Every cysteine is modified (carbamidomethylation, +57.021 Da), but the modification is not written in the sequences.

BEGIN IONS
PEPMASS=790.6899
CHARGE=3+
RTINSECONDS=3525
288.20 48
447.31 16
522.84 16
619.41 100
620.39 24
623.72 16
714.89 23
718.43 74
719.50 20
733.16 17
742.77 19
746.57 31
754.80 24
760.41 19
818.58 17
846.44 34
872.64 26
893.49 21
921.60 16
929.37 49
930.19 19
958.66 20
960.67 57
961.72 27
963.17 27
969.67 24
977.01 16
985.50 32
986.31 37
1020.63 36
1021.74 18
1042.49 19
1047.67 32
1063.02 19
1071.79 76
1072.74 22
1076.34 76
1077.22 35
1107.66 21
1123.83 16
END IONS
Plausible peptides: {"GDFAKANNNDN[Deamidated]TFNQVSEDLR": "less likely", "GDFAKANNN[Deamidated]DNTFNQVSEDLR": "less likely", "GDFAKANN[Deamidated]NDNTFNQVSEDLR": "less likely", "GDFAKAN[Deamidated]NNDNTFNQVSEDLR": "less likely"}
Observed mass: 2369.048 Da
Matched peaks (best match):
| m/z | ion |
|---|---|
| 288.20 | y2 |
| 619.41 | y5 |
| 620.39 | y5 isotope |
| 718.43 | y6 |
| 719.50 | y6 isotope |
| 846.44 | y7 |
| 960.67 | y8 |
| 961.72 | y8 isotope |
| 1047.67 | b10 |
| 1107.66 | y9 |

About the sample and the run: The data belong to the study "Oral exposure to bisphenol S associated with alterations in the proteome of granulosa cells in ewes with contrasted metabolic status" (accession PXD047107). Species: Ovis aries. Sample conditions: strain: Ile-de-France; material: granulosa cells from preovulatory follicles; fraction: gel band 1. Cleaved with trypsin. The peptides were measured on LTQ Orbitrap Velos. The fragment scans are low resolution (about ±0.5 m/z).